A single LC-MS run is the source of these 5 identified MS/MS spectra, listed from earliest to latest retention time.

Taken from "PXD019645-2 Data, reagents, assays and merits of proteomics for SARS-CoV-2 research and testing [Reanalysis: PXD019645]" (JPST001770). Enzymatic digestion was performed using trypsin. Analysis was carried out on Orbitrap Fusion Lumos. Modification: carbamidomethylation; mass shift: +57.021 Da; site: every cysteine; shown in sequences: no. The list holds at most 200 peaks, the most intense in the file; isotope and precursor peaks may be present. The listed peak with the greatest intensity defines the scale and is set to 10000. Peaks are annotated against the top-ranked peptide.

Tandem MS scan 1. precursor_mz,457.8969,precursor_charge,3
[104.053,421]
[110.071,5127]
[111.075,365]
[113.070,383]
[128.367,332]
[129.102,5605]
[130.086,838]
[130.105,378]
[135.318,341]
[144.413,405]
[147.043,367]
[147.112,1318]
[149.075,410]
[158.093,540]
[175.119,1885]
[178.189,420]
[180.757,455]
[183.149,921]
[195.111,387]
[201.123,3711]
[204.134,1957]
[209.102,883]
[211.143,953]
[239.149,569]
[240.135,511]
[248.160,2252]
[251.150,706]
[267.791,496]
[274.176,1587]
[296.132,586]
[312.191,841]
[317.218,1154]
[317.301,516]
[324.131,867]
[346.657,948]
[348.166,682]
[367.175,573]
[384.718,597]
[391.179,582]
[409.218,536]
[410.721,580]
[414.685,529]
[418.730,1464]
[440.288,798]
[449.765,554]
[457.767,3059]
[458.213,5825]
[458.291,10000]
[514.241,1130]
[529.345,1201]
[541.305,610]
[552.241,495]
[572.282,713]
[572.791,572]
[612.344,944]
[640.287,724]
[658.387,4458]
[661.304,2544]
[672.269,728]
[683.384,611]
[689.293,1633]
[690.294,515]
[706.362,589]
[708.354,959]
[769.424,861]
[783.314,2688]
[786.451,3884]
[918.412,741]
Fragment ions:
y1 +K 147.11
y2 +G 204.13
y3 +I 317.22
y5 +SH 541.31
y6 +A 612.34
y7 +A 683.38
y8²⁺ +H 410.72
y11²⁺ +HAD 572.28
b5 552.24
b6 +H 689.29
b9 +AAS 918.41
y1-H2O 129.10
y1-NH3 130.09
b3-H2O 348.17
a2 201.12
a6 661.30
int. ASH 296.13
int. HAD 324.13
int. ASHI 409.22
immonium H 110.07
immonium H iso1 111.08
y1-H2O iso1 130.11
b6 iso1 690.29
Top hit: DLHADHAASHIGK
Estimated probability: 0.99
Mods: none
Chemical formula: C58H90N20O19
Share of listed intensity explained: 35%
Measured neutral mass: 1370.669 Da

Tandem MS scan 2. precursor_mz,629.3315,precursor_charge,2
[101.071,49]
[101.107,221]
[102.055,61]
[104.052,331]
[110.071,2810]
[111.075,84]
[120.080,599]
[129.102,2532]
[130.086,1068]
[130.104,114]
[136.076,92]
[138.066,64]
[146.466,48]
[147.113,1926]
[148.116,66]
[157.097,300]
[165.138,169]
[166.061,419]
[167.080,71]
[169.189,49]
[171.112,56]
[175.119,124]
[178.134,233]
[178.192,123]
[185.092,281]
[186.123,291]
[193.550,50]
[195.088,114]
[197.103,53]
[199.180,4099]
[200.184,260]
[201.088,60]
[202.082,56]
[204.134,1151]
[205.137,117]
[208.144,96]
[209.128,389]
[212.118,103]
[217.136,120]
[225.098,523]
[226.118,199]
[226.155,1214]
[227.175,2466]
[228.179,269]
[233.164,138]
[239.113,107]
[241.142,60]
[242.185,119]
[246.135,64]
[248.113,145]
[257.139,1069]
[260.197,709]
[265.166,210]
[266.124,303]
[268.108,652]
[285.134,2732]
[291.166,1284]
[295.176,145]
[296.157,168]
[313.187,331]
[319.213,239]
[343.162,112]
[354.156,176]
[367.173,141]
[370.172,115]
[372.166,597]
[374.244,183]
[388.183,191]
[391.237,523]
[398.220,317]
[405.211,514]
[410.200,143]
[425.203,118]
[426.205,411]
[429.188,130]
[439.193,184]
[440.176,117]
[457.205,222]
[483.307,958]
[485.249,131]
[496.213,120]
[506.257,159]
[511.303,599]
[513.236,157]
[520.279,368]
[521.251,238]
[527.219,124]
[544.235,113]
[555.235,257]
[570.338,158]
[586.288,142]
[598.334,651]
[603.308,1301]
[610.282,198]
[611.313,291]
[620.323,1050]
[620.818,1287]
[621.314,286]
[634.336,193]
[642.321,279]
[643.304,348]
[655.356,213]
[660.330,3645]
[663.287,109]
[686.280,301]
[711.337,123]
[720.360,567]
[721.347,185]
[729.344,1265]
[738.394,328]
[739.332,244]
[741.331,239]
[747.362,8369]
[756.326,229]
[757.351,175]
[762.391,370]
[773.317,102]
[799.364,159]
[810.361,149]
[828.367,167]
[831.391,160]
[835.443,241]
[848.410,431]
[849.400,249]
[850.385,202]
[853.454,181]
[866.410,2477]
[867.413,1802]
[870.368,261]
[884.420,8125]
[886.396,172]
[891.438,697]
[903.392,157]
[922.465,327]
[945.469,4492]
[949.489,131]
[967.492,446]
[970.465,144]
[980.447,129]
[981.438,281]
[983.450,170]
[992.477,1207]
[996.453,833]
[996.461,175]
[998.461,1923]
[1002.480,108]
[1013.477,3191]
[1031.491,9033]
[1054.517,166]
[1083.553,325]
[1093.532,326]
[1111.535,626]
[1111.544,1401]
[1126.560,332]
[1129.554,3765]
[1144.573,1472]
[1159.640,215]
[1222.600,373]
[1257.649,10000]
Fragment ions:
y1 +K 147.11
y2 +G 204.13
y3 +S 291.17
y4 +N 405.21
y5 +T 506.26
y6 +P 603.31
y7 +G 660.33
y8 +S 747.36
y9 +H 884.42
y10 +F 1031.49
y11 +I 1144.57
b2 +II 227.18
b3 +F 374.24
b4 +H 511.30
b5 +S 598.33
b6 +G 655.36
b8 +PT 853.45
b9 +N 967.49
b11 +SG 1111.54
y1-H2O 129.10
y1-NH3 130.09
y2-H2O 186.12
y4-NH3 388.18
y6-NH3 586.29
y7-H2O 642.32
y7-NH3 643.30
y9-H2O 866.41
y10-H2O 1013.48
y11-H2O 1126.56
b8-H2O 835.44
b9-H2O 949.49
b11-H2O 1093.53
a2 199.18
a4 483.31
a5 570.34
a11 1083.55
prec-H2O²⁺ 620.32
prec-NH3²⁺ 620.82
prec 1257.65
int. HS-CO 197.10
int. NS 202.08
int. HS 225.10
int. FH-CO 257.14
int. FH 285.13
int. SGPT 343.16
int. FHS-H2O 354.16
int. GPTN 370.17
int. FHS 372.17
int. IFH 398.22
int. FHSG 429.19
int. PTNSG 457.21
int. IFHS 485.25
immonium K 101.11
immonium H 110.07
immonium F 120.08
immonium H iso1 111.08
y1-H2O iso1 130.10
y1 iso1 148.12
a2 iso1 200.18
y2 iso1 205.14
b2 iso1 228.18
y9-H2O iso1 867.41
Top hit: IIFHSGPTNSGK
Estimated probability: 0.99
Mods: none
Chemical formula: C56H88N16O17
Share of listed intensity explained: 71%
Measured neutral mass: 1256.648 Da

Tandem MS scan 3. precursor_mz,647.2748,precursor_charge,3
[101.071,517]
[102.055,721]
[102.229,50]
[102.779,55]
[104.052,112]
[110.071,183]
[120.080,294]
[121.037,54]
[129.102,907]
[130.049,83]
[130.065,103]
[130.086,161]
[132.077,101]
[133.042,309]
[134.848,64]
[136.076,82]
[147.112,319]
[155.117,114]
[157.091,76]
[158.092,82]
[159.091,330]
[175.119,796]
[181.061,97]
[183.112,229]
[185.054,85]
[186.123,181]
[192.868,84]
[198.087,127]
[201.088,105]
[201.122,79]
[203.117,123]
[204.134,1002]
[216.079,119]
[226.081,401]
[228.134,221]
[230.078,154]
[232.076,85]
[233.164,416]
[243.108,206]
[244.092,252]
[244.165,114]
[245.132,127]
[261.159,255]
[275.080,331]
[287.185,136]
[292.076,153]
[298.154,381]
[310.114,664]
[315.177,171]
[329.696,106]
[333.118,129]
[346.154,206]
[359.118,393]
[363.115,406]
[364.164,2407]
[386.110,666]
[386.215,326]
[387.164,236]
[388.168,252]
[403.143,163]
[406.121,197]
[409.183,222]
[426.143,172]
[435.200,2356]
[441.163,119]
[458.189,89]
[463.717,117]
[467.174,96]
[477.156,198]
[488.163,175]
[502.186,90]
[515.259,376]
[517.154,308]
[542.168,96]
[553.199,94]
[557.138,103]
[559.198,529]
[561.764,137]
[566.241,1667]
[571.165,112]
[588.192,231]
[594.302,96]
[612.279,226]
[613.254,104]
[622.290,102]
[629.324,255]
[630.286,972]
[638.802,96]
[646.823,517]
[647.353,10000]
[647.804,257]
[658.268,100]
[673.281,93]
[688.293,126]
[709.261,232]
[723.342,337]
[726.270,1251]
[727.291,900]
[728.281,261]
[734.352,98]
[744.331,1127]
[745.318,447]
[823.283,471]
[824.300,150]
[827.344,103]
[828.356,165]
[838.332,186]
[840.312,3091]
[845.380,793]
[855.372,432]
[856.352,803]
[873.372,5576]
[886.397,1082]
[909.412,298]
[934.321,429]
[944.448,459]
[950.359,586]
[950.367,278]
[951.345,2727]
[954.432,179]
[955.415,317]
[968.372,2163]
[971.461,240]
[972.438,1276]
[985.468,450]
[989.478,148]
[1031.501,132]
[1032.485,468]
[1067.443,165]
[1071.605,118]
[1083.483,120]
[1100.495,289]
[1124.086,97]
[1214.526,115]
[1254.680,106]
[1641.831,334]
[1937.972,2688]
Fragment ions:
y1 +K 147.11
y2 +G 204.13
y3 +C 364.16
y4 +A 435.20
y5 +M 566.24
y6 +C 726.27
y7 +N 840.31
y8 +Q 968.37
y9 +V 1067.44
b2 +KW 315.18
b2²⁺ 158.09
b3 +A 386.22
b4 +E 515.26
b5 +D 630.29
b6 +N 744.33
b7 +E 873.37
b8 +V 972.44
b9 +Q 1100.50
y1-H2O 129.10
y1-NH3 130.09
y2-H2O 186.12
y3-H2O 346.15
y7-NH3 823.28
y8-NH3 951.35
b2-NH3 298.15
b5-H2O 612.28
b5-NH3 613.25
b8-H2O 954.43
b8-NH3 955.42
a2 287.19
a7 845.38
a8 944.45
int. AE 201.09
int. NE-H2O 226.08
int. VQ 228.13
int. DN 230.08
int. AC 232.08
int. QN 243.11
int. NE 244.09
int. NC 275.08
int. CM 292.08
int. EDN 359.12
int. CMA 363.12
int. WAE 387.16
int. NCM 406.12
int. DNEV 458.19
int. NCMA 477.16
int. EDNE 488.16
immonium Q 101.07
immonium E 102.06
immonium M 104.05
immonium C(cam) 133.04
immonium W 159.09
Top hit: KWAEDNEVQNCMACGK
Estimated probability: 0.99
Mods: only the fixed ones
Chemical formula: C78H122N24O28S3
Share of listed intensity explained: 54%
Measured neutral mass: 1938.803 Da

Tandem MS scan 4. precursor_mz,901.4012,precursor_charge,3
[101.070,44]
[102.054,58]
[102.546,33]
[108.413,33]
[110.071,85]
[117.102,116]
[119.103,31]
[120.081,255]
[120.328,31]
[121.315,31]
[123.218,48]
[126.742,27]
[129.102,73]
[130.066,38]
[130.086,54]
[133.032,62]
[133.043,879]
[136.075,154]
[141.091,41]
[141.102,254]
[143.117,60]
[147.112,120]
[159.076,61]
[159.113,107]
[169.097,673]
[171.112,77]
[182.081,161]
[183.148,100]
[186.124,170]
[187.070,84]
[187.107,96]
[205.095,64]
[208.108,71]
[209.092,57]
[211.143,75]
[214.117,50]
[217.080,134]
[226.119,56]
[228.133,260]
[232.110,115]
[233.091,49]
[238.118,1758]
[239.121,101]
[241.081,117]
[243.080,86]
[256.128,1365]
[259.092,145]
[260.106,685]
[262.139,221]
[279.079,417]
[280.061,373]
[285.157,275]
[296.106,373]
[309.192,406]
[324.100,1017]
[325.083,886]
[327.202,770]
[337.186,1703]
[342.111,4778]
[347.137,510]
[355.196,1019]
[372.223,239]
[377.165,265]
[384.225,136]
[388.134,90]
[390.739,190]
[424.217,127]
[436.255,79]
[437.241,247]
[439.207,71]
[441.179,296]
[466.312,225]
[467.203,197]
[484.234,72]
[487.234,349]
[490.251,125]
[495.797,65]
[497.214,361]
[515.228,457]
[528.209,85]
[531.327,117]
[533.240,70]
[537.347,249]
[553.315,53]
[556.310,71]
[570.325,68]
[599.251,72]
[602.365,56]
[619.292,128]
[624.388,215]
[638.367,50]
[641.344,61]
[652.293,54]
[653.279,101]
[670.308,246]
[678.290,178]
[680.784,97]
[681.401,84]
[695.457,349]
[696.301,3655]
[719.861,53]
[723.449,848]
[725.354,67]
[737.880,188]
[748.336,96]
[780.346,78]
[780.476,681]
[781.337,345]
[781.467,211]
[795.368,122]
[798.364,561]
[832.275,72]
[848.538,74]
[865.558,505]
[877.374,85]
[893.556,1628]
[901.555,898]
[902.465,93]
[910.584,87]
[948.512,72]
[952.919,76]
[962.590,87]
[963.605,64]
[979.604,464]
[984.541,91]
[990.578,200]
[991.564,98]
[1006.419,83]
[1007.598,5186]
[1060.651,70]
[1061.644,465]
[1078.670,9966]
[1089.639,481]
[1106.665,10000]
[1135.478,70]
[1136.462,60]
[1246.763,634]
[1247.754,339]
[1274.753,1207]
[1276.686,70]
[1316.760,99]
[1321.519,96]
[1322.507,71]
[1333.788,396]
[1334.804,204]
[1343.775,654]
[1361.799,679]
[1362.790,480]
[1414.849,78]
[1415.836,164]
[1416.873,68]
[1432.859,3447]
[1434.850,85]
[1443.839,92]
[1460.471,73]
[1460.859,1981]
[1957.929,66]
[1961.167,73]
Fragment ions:
y1 +K 147.11
y2 +D 262.14
y3 +D 377.17
y4 +I 490.25
y5 +E 619.29
y6 +E 748.34
y7 +E 877.37
y8 +E 1006.42
y11 +GEE 1321.52
y16²⁺ 952.92
b5 670.31
b6 +Q 798.36
y1-H2O 129.10
y1-NH3 130.09
b4-NH3 467.20
b5-H2O 652.29
b5-NH3 653.28
b6-NH3 781.34
b7-H2O²⁺ 439.21
a1 101.07
immonium E 102.05
immonium H 110.07
immonium F 120.08
Top hit: QAFHWQPPLEFGEEEEEEIDDK
Estimated probability: 0.90
Mods: none
Chemical formula: C121H168N28O43
Share of listed intensity explained: 4%
Measured neutral mass: 2701.182 Da

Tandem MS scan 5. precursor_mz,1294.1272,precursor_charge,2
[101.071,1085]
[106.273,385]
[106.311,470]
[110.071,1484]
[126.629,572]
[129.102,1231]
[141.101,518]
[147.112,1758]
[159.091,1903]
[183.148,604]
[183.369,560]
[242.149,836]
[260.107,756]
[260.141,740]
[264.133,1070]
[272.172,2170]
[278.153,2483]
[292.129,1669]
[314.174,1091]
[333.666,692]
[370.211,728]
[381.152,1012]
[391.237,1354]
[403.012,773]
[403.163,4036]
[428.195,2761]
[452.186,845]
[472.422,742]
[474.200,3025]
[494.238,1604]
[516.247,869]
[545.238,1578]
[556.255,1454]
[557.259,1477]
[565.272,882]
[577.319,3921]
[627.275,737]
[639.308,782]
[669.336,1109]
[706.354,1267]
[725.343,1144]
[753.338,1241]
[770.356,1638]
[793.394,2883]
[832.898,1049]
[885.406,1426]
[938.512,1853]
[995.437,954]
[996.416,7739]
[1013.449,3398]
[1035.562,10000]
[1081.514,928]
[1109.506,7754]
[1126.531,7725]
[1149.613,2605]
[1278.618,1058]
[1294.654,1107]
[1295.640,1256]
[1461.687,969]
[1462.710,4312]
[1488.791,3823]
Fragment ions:
y1 +K 147.11
y2 +M 278.15
y3 +L 391.24
y4 +W 577.32
y5 +E 706.35
y6 +S 793.39
b2 +QY 292.13
b7 770.36
b9 +QD 1013.45
b10 +I 1126.53
y1-H2O 129.10
y2-H2O 260.14
b3-NH3 403.16
b4-NH3 474.20
b5-NH3 545.24
b7-NH3 753.34
b9-H2O 995.44
b9-NH3 996.42
b10-NH3 1109.51
b12-NH3²⁺ 639.31
a1 101.07
a2 264.13
int. QL 242.15
int. MQ 260.11
int. QQL 370.21
int. HQD 381.15
int. PAMQ 428.20
int. AHQD 452.19
int. HQDI 494.24
int. LSEW 516.25
int. PAMQQ 556.26
int. PAMQQL 669.34
immonium H 110.07
immonium W 159.09
Top hit: QYQAAAHQDIPAMQQLSEWLMK
Estimated probability: 0.90
Mods: none
Chemical formula: C114H175N31O34S2
Share of listed intensity explained: 63%
Measured neutral mass: 2586.240 Da